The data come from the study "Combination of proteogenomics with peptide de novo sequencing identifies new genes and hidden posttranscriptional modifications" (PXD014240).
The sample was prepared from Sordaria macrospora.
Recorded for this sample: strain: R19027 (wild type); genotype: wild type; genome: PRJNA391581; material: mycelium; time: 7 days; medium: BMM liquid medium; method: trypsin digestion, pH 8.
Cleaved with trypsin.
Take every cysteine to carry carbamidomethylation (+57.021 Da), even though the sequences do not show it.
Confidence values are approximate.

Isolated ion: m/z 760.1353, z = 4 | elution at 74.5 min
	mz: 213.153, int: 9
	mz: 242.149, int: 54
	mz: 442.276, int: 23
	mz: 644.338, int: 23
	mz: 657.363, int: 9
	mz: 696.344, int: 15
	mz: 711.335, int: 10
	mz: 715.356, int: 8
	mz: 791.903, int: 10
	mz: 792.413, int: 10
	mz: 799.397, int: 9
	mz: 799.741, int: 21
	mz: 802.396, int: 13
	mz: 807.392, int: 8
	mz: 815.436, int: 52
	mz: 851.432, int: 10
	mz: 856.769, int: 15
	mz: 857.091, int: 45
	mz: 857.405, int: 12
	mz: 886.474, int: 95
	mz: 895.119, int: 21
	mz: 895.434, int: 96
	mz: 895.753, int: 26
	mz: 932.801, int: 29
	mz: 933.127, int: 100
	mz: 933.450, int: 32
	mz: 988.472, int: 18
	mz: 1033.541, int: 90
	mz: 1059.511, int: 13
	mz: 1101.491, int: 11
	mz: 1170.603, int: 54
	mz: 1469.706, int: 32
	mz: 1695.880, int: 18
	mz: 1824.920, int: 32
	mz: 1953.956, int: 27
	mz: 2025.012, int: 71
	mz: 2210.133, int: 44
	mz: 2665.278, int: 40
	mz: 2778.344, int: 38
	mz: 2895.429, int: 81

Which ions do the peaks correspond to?
- 442.276: y(4)
- 657.363: y(6)
- 815.436: y(8)
- 886.474: y(9)
- 1033.541: y(10)
- 1170.603: y(11)
- 1469.706: y(14)
- 791.903: y(15)++
- 1695.880: y(16)
- 1824.920: y(17)
- 1953.956: y(18)
- 2025.012: y(19)
- 2210.133: y(21)
- 799.397: y(22)+++
- 856.769: y(24)+++
- 932.801: y(26)+++
- 2895.429: y(27)
- 242.149: b(3)
- 2665.278: y(25)-H2O
- 2778.344: y(26)-H2O

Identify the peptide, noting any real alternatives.
AAVLDGDWGKAEELLNNAHFAGTTNPGLR
Match confidence: confident
Alternatives: none

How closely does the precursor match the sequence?
We calculate m/z 760.1336, so the error is +2.2 ppm.

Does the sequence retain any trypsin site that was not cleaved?
n = 1; after K10.